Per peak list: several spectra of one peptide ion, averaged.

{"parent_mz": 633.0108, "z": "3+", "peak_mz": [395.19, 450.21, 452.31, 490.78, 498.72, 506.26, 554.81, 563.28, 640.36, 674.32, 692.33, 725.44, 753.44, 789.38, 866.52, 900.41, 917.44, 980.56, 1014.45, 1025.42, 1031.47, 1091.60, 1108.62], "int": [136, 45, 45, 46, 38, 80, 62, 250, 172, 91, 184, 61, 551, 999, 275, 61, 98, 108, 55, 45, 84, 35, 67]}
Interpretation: SDVKPLIINQPEGPSFR - confident, 99%
Mods: none; Molecular formula: C85H137N23O26; Calculated monoisotopic mass: 1896.0105 Da; Matched intensity: 98%; Cleavages seen: 8 of 16
Fragment assignments: 395.19 (y7++), 450.21 (y8-H2O++), 452.31 (internal KPLI), 490.78 (b9++), 506.26 (y4), 554.81 (b10++), 563.28 (y5), 640.36 (b6), 674.32 (y6-H2O), 692.33 (y6), 725.44 (a7), 753.44 (b7), 789.38 (y7), 866.52 (b8), 900.41 (y8-NH3), 917.44 (y8), 980.56 (b9), 1014.45 (y9-NH3), 1031.47 (y9), 1091.60 (b10-NH3), 1108.62 (b10)

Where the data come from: The sample was prepared from Zea mays. Fragmentation | CID.